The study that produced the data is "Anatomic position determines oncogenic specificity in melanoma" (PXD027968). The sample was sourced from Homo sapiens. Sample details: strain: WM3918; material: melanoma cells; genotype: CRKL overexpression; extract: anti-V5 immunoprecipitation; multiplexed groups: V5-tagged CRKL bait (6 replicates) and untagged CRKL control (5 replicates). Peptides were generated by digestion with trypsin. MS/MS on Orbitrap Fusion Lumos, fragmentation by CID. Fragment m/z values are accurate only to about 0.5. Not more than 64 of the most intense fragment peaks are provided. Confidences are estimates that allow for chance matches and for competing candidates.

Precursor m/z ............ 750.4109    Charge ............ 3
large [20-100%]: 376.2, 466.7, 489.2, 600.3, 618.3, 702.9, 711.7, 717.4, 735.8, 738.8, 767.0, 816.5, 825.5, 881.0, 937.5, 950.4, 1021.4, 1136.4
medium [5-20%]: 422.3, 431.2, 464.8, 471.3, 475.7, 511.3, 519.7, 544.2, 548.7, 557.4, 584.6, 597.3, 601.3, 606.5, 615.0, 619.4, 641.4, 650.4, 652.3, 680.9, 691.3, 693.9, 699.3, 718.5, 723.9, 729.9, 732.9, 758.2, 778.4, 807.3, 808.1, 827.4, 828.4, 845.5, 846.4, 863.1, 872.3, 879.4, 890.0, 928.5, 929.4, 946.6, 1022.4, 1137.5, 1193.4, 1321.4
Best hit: (tmt)-SQVFSTAADGQT(-h2o)QVEIK(tmt) [leaning]
Neutral mass: 2248.211 Da
Marked peaks: 376.2 = y(1)+; 464.8 = y(6)++; 471.3 = y(2)-H2O+; 475.7 = b(7)++; 489.2 = y(2)+; 511.3 = b(8)++; 544.2 = b(3)+; 557.4 = y(8)++; 597.3 = b(10)++; 600.3 = y(3)-H2O+; 615.0 = y(9)++; 618.3 = y(3)+; 619.4 = y(3)+ M+1; 641.4 = y(10)-H2O++; 650.4 = y(10)++; 652.3 = b(11)-H2O++; 691.3 = b(4)+; 693.9 = b(12)-H2O++; 702.9 = b(12)++; 717.4 = y(4)+; 718.5 = y(4)+ M+1; 767.0 = b(13)++; 778.4 = b(5)+; 807.3 = b(14)-H2O++; 816.5 = b(14)++; 827.4 = y(5)-H2O+; 845.5 = y(5)+; 846.4 = y(5)+ M+1; 879.4 = b(6)+; 881.0 = b(15)++; 928.5 = y(6)+ or b(16)-H2O++; 937.5 = b(16)++; 950.4 = b(7)+; 1021.4 = b(8)+; 1022.4 = b(8)+ M+1; 1136.4 = b(9)+; 1137.5 = b(9)+ M+1; 1193.4 = b(10)+; 1321.4 = b(11)+